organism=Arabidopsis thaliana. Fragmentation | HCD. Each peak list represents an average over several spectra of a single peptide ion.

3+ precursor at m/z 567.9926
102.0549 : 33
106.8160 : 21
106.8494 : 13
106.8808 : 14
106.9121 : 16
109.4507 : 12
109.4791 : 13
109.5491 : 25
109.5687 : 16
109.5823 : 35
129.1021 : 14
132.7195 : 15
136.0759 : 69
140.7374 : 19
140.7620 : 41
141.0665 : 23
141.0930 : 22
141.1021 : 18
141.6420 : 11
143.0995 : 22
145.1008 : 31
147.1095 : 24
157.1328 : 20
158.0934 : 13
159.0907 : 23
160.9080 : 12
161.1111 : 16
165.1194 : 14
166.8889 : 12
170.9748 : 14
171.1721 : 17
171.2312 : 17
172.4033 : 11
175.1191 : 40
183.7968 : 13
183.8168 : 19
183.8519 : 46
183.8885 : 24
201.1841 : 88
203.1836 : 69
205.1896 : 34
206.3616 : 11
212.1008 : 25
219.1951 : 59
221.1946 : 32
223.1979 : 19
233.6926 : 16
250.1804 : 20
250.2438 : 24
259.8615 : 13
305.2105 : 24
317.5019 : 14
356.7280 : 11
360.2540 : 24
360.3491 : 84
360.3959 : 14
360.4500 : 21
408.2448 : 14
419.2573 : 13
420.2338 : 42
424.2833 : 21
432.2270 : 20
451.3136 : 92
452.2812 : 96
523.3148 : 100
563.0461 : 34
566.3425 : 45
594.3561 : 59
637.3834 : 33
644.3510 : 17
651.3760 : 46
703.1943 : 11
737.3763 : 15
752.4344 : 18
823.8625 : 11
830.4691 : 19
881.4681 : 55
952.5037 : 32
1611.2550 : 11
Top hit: (+304.21)-FAAGTEAIAN(+0.98)K(+304.21) (confidence 99%)
Formula: C62[13C]14H124N18[15N]2O23 | Monoisotopic mass: 1700.9559 Da | Share of listed intensity explained: 29% | Cleavages seen: 9 of 10 | From protein: Phosphoglycerate kinase 1, chloroplastic (PGK1, Q9LD57) | Position in protein: 407-417 | Residues whose order the peaks leave open: T5-E6
Peak identities: imm(E) at 102.0549, tag ion at 305.2105, a1 at 424.2833, y1 at 451.3136, b1 at 452.2812, b2 at 523.3148, y2 at 566.3425, b3 at 594.3561, y3 at 637.3834, b4 at 651.3760, b6 at 881.4681, b7 at 952.5037